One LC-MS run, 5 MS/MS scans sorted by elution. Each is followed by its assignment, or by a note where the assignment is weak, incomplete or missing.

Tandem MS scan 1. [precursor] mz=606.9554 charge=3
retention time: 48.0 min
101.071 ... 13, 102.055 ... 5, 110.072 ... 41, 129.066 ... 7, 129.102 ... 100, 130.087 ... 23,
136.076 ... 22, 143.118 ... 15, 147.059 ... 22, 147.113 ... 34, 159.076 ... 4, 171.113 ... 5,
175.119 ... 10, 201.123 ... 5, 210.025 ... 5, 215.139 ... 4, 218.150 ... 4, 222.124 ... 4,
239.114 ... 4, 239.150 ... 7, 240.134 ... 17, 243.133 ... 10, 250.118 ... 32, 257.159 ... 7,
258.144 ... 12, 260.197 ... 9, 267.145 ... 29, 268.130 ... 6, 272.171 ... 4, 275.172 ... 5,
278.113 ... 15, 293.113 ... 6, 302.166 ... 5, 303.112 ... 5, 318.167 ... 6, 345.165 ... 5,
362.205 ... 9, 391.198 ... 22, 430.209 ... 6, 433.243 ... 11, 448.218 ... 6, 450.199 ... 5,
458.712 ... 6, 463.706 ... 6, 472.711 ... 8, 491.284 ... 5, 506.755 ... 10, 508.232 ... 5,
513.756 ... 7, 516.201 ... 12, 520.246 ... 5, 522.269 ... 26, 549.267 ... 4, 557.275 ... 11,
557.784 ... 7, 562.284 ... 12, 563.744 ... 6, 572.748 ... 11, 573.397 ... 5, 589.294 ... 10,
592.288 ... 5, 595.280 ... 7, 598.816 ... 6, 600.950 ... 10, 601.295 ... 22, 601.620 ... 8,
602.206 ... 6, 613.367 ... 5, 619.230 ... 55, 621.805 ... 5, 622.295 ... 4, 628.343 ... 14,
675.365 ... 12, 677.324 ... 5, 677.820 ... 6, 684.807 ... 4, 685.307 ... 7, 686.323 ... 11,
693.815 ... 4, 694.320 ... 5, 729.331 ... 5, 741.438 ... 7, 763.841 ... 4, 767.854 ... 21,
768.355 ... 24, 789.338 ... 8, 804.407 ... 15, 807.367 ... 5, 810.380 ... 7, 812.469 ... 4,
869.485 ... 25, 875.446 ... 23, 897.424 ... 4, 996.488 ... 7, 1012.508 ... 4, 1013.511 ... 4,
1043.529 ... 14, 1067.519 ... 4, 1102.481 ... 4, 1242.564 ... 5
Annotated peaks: y1 147.11; y2 275.17; y3 362.21; y4 433.24; y5 562.28; y6 675.37; y7 804.41; y8 875.45; y9 1012.51; y9^2 506.76; y10^2 557.28; y11^2 621.81; y12^2 686.32; y13^2 767.85; b3 448.22; b6 807.37; b7^2 472.71; b8^2 508.23; b9^2 572.75; b11^2 693.82; b12^2 729.33; y1-H2O 129.10; y1-NH3 130.09; y2-NH3 258.14; y12-H2O^2 677.32; y12-NH3^2 677.82; b2-H2O 267.15; b2-NH3 268.13; b3-H2O 430.21; b6-H2O 789.34; b7-H2O^2 463.71; b9-H2O^2 563.74; b11-H2O^2 684.81; b11-NH3^2 685.31; b13-H2O^2 763.84; a1 129.07; a2 257.16; p-H2O^3 600.95; immonium Q 101.07; immonium E 102.06; immonium H 110.07; immonium Y 136.08; b11^2 isotope 694.32; y13^2 isotope 768.36; y9 isotope 1013.51
Suggested sequence: [Formyl]-QKYEETHAELEASQK [favoured, 80%]; or other [outside chance, 20%]

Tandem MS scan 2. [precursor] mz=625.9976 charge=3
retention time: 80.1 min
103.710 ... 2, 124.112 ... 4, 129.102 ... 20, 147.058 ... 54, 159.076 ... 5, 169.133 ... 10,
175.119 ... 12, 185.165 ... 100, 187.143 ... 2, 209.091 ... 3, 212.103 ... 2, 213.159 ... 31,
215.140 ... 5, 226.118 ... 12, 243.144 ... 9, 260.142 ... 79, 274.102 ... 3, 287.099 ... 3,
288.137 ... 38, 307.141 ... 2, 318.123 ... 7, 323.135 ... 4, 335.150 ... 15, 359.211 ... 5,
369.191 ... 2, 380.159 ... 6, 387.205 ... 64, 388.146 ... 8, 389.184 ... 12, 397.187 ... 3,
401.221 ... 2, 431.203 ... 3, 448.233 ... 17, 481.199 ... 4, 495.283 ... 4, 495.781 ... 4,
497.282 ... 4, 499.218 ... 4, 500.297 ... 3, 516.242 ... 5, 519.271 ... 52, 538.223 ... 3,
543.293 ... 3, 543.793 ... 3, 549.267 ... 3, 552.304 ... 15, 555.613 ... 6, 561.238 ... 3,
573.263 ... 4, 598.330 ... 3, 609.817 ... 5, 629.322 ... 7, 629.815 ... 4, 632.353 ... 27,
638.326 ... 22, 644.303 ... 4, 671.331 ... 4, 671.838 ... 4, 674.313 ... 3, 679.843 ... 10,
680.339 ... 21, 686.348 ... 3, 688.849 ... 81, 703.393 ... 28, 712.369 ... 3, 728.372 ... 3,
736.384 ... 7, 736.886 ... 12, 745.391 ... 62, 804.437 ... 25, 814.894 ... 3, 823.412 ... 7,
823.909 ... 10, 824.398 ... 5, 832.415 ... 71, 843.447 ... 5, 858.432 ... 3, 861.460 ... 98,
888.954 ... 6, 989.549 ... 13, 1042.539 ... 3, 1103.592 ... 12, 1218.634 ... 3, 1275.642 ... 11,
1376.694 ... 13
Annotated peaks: y1 175.12; y2 335.15; y3 448.23; y4 519.27; y15^2 832.42; y16^2 888.95; b2 213.16; b3 401.22; y2-NH3 318.12; y3-NH3 431.20; y7-NH3^2 387.21; y15-H2O^2 823.41; y15-NH3^2 823.91; a2 185.17; int(TGD) 274.10; int(GDN) 287.10; int(TGDN) 388.15
Suggested sequence: VIM[Carbamidomethyl]ITGDNKGTAVAIC[Carbamidomethyl]R [uncertain, 40%]; or VIMITGDNK[Carbamidomethyl]GTAVAIC[Carbamidomethyl]R [outside chance, 30%]; or other [outside chance, 30%]
These differ only in where the modification sits.

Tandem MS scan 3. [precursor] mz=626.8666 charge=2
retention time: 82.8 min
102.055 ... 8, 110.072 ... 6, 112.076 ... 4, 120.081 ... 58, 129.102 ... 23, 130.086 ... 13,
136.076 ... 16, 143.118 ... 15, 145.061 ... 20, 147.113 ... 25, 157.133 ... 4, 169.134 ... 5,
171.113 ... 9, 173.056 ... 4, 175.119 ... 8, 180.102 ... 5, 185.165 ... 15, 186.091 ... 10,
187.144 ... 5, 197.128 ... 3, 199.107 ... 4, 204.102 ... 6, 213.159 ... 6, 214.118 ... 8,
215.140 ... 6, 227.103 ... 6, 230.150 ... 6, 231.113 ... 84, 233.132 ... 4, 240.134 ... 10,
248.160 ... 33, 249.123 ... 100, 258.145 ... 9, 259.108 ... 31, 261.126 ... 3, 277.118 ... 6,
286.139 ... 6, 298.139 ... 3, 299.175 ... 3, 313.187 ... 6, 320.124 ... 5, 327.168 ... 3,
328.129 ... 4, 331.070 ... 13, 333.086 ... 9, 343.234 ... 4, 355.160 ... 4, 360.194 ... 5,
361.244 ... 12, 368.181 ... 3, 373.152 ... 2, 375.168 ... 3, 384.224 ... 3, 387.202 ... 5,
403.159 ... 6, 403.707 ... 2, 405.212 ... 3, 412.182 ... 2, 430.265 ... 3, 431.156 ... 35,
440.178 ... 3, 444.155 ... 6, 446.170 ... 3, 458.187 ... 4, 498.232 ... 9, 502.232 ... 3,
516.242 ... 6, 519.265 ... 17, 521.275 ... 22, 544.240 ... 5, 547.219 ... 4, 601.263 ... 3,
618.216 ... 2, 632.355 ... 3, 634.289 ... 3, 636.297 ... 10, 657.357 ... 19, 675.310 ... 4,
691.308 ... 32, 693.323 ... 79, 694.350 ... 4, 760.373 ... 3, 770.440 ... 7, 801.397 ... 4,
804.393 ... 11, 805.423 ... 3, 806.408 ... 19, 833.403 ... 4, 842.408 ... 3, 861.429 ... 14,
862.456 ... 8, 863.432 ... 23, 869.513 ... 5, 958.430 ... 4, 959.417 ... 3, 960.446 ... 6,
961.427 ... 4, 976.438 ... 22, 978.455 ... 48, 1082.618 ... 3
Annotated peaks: y1 147.11; y6 657.36; y7 770.44; y8 869.51; y10 1082.62; b2 171.11; b4 384.22; y1-H2O 129.10; y1-NH3 130.09; a2 143.12; immonium E 102.06
Suggested sequence: AVGK[Formyl]VIPELNGK [outside chance, 35%]; or other [favoured, 65%]

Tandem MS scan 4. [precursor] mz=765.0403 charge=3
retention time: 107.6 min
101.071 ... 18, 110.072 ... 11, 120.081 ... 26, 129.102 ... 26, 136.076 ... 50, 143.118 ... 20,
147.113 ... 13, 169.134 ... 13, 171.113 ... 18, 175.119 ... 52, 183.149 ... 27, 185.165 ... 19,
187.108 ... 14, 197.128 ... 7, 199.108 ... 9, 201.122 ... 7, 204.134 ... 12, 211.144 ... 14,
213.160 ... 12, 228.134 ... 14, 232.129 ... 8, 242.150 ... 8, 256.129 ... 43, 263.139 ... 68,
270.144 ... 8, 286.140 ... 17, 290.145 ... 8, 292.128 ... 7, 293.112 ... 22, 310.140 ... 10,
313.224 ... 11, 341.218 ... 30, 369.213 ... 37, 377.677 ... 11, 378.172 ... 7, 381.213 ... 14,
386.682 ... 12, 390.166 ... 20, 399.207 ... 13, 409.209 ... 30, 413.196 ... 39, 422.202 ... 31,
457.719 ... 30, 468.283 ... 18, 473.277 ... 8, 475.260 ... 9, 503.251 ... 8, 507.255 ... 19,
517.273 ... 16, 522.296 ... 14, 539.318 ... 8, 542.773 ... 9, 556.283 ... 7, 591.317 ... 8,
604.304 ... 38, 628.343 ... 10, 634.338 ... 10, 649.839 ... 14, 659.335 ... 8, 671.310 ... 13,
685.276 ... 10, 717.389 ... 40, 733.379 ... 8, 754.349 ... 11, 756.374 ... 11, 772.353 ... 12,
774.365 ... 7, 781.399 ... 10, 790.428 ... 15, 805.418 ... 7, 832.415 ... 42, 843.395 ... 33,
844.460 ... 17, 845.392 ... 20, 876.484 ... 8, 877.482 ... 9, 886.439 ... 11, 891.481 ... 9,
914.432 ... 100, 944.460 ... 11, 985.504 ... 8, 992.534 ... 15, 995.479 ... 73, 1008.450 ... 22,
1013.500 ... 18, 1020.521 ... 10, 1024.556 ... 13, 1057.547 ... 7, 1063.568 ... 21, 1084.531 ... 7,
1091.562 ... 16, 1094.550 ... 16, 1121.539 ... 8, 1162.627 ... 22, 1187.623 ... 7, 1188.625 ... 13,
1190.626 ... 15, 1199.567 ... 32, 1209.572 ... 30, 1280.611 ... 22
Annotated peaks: y1 175.12; y2 290.15; y4 517.27; y5 604.30; y6 717.39; y7 832.42; y8 995.48; y9 1094.55; y10 1209.57; y11 1280.61; b6 556.28; b7 671.31; b8 772.35; b8^2 386.68; b9 843.40; b9^2 422.20; b10 914.43; b10^2 457.72; b11 1013.50; b11^2 507.26; b12 1084.53; b12^2 542.77; b13 1199.57; b8-H2O 754.35; b8-H2O^2 377.68; b8-NH3^2 378.17; b9-H2O^2 413.20; a10 886.44; a11 985.50; int(AV-CO) 143.12; int(AV) 171.11; int(IS) 201.12; int(NI) 228.13; int(AAV) 242.15; int(VY) 263.14; int(VAD) 286.14; immonium Y 136.08
Suggested sequence: [Formyl]-RGTGGVDTAAVADVYDISNIDR [outside chance, 35%]; or RGT[Formyl]GGVDTAAVADVYDISNIDR [outside chance, 25%]; or other [uncertain, 40%]
These differ only in where the modification sits.

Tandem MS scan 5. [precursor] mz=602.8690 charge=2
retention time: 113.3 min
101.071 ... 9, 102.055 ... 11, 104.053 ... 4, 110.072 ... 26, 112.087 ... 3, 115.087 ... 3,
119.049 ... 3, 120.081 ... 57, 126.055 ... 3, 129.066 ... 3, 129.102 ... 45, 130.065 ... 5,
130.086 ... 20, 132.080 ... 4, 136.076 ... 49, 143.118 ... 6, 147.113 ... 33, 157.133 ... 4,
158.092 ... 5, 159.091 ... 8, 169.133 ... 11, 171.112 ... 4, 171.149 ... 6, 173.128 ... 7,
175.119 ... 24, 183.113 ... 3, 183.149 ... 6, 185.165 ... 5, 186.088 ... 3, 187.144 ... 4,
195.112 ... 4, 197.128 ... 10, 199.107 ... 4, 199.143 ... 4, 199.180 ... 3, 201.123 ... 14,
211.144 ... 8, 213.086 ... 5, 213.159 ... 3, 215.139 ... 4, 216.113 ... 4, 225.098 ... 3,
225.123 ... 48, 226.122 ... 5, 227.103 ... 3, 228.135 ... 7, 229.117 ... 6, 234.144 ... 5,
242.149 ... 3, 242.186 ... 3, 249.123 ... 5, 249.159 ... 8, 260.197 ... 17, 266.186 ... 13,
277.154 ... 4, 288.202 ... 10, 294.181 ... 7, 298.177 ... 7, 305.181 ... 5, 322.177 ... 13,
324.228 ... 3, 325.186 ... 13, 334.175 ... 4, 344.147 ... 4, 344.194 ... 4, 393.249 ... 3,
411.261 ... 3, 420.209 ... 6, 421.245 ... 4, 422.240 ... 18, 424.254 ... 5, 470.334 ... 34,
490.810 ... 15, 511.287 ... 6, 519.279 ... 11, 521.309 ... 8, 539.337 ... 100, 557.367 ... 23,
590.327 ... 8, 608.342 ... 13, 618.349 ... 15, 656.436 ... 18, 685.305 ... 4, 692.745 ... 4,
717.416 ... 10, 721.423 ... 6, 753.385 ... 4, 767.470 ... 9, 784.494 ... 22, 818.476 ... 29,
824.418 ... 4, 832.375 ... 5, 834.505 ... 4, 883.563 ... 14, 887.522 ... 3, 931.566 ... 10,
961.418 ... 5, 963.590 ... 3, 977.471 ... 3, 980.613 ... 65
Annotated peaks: y1 147.11; y2 260.20; y4 470.33; y5 557.37; y6 656.44; y7 784.49; y8 883.56; y9 980.61; y9^2 490.81; y10^2 539.34; b2 225.12; b3 322.18; b4 421.25; y1-H2O 129.10; y1-NH3 130.09; y2-H2O 242.19; y7-NH3 767.47; y9-NH3 963.59; a2 197.13; a3 294.18; a4 393.25; int(PL-CO) 183.15; int(PP) 195.11; int(PL) 211.14; int(VQ) 228.14; int(SPL) 298.18; int(PLI) 324.23; int(PVQ) 325.19; int(SPLI) 411.26; int(PPVQ) 422.24; int(PVQV) 424.25; int(PVQVS) 511.29; int(PPVQV) 521.31; int(PPVQVS) 608.34; immonium Q 101.07
Suggested sequence: [Formyl]-VPPVQVSPLIK [favoured, 80%]; or other [outside chance, 20%]

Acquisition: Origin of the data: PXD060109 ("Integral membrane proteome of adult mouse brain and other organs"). The sample was taken from Mus musculus. Sample conditions: genotype: wild type; material: skeletal muscle; extract: integral membrane fraction (carbonate-extracted); time: adult. Protein cleavage by trypsin.